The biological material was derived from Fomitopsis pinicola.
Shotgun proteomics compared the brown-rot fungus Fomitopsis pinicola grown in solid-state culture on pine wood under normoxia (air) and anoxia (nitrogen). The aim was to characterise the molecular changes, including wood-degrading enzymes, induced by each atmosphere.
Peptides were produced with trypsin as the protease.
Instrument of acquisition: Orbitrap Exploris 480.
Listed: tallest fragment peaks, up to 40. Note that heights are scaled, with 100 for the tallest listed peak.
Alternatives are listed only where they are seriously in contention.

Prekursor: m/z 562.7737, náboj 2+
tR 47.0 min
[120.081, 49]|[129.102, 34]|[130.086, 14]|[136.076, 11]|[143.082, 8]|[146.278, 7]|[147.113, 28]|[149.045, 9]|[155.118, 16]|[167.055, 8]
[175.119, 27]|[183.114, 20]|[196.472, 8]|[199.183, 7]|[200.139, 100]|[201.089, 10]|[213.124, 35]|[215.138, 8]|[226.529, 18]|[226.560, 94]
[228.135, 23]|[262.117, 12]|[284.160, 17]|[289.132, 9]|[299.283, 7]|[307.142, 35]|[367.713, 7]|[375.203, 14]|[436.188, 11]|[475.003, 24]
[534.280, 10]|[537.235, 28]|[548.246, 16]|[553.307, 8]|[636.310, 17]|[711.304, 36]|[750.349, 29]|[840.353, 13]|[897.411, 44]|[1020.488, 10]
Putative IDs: {"NLFNVTEC(+57.02)K": "very strong"}
PTMs: carbamidomethylation on C8
Error: -0.3 ppm
Bonds covered: 7 of 8
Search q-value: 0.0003
Order not fixed by the main ion series: N1-L2
Fragment annotation: 147.113 = y(1) +K; 307.142 = y(2) +C(+57.02); 436.188 = y(3) +E; 537.235 = y(4) +T; 636.310 = y(5) +V; 750.349 = y(6) +N; 897.411 = y(7) +F; 228.135 = b(2) +NL; 375.203 = b(3) +F; 129.102 = y(1)-H2O; 130.086 = y(1)-NH3; 289.132 = y(2)-H2O; 200.139 = a(2); 262.117 = int FN; 120.081 = imm. F